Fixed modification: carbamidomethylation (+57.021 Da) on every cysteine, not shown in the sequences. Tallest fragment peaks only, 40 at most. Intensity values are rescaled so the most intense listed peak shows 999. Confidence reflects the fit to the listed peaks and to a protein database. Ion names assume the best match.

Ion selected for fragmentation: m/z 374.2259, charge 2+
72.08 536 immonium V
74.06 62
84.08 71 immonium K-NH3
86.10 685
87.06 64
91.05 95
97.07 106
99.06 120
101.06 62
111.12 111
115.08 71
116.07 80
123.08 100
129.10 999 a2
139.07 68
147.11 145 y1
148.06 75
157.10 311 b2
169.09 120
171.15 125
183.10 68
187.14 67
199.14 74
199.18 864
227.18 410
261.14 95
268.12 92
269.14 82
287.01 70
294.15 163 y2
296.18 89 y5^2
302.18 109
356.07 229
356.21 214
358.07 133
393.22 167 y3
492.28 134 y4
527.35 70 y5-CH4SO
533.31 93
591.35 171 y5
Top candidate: GVVVVM(ox)K (0.99)
Modified residues: oxidation on M6 | Elemental formula: C33H62N8O9S | Monoisotopic mass: 746.4360 Da | Precursor mass error: +1.6 ppm | Share of listed intensity explained: 39% | Cleavages seen: 5 of 6 | Organism: Mus musculus | Measured neutral mass: 746.437 Da | Order taken from the database: G1-V2

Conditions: The sample analysed here came from Mus musculus. Experimental condition: material: cortical synaptosomes; genotype: wild type; time: postnatal day 5. Digestion was done with trypsin. Mass spectrometer: Q Exactive.